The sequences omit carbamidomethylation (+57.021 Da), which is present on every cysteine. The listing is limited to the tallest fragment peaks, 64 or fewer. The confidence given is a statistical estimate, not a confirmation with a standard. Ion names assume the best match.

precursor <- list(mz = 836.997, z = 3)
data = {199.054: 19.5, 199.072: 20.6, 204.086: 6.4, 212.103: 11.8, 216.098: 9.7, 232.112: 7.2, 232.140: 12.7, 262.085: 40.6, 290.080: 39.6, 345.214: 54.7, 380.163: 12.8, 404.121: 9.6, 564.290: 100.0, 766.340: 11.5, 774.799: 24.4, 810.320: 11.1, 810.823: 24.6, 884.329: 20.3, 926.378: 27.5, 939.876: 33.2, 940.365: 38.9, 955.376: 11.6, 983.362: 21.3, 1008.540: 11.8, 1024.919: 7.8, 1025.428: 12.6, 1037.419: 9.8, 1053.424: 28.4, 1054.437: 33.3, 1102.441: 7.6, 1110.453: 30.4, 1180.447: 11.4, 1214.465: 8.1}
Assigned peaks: -
Proposed sequence: no confident match

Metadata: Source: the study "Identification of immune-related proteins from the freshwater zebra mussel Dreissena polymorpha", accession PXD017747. The sample was prepared from Dreissena polymorpha. Proteins were digested with trypsin. Instrument: Q Exactive HF.